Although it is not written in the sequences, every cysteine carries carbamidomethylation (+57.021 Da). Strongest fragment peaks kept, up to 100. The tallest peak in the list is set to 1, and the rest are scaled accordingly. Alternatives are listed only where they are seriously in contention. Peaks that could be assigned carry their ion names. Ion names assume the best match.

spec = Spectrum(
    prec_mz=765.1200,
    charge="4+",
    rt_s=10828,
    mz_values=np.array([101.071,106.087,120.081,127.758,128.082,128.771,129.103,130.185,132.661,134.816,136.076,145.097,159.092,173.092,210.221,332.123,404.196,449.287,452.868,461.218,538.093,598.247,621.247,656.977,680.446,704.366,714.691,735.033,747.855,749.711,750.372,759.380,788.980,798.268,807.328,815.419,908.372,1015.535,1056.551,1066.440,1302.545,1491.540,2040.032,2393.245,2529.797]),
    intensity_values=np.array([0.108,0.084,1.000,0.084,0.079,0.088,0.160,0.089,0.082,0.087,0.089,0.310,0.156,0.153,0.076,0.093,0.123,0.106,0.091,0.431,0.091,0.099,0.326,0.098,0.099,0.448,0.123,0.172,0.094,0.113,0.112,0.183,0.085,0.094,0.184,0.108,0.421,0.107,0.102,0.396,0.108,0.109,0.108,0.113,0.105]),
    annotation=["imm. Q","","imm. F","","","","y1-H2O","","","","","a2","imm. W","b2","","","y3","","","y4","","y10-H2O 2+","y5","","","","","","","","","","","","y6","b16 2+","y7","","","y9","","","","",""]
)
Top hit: TAFQEALDAAGDKLVVVDFSATWCGPCK isolated at M+1
Chance of being right: 0.90
Modified residues: only the fixed ones | Protein match: Thioredoxin (TXN, P10599) | Organism: Homo sapiens | Precursor neutral mass: 3056.451 Da (M+1 peak) | Residues the ladder does not order: T1-A2, F3-V16, V17-F19, S20-A21, P26-K28

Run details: Sample organism: Homo sapiens. Recorded for this sample: strain: K562; material: cytoplasmic fraction; extract: total protein; method: nanoLC-MS/MS Q Exactive Plus, data-dependent. The peptides come from proteins digested with trypsin. Frag. method: HCD.